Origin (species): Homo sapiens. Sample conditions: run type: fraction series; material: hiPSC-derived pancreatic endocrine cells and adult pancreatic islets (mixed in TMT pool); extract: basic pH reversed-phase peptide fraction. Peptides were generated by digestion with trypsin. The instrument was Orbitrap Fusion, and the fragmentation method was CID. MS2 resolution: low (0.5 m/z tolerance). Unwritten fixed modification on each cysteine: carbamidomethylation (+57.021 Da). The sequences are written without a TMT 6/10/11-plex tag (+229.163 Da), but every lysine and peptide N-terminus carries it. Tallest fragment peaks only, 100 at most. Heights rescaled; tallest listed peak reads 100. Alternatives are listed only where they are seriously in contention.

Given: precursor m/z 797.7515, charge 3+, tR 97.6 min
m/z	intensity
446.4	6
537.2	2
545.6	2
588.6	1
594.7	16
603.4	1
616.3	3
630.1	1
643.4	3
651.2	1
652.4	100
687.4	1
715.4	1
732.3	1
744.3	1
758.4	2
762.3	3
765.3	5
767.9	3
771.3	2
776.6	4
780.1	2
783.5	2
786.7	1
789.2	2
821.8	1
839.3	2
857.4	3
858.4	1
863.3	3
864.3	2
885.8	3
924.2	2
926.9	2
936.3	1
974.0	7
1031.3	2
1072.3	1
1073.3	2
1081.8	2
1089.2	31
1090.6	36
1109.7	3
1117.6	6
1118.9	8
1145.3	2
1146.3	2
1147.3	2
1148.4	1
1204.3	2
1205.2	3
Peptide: TDVAVKDDPELQTWCR (prob. 99%)
Mods: only the fixed ones; Molecular formula: C98[13C]8H169N25[15N]2O33S; Monoisotopic mass: 2390.2306 Da; Explained intensity: 53%; Measured neutral mass: 2390.233 Da; Stretches of unproven order: T1-A4, V5-D7, P9-E10, L11-R16
Annotated peaks: {"y6": 863.3, "y8 +PE": 1089.2, "y9 +D": 1204.3, "b4": 616.3, "b7²⁺ +VKD": 594.7, "b8²⁺ +D": 652.4, "y6 13C": 864.3}